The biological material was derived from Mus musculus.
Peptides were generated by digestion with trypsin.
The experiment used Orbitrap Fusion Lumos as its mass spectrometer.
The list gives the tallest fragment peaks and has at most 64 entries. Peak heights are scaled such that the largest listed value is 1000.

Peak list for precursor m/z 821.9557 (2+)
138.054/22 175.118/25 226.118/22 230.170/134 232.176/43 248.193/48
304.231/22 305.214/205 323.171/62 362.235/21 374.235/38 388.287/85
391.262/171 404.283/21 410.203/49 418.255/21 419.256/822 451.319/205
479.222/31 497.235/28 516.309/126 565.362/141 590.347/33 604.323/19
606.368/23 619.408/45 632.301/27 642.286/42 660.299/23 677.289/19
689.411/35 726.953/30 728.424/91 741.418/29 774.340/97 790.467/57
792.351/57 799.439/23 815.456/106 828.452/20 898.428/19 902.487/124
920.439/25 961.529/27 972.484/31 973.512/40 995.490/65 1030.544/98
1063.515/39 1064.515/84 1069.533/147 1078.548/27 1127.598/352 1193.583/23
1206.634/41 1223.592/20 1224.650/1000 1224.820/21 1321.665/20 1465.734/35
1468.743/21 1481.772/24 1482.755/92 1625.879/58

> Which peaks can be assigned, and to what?
y9+ = 1224.650; b1+ = 419.256; y8+ = 1127.598; cleaved tag = 305.214; y1+ = 451.319; a1+ = 391.262; y2+ = 565.362; b2+ = 516.309; y5+ = 902.487; y4+ = 815.456; y7+ = 1030.544; y3+ = 728.424; internal PPGA = 323.171; internal PPGAS = 410.203; y9-H2O+ = 1206.634; b5+ = 741.418; internal PPGASS = 497.235; b8+ = 1078.548; internal PGA = 226.118; b6+ = 828.452

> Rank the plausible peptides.
[TMTpro]-NPPGASSYNK[TMTpro] (high)

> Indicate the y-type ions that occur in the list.
y1, y2, y3, y4, y5, y7, y8 and y9.

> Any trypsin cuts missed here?
No missed cleavages.

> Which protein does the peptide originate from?
Heterogeneous nuclear ribonucleoprotein U-like protein 1 (Hnrnpul1, Q8VDM6), residues 725 to 734.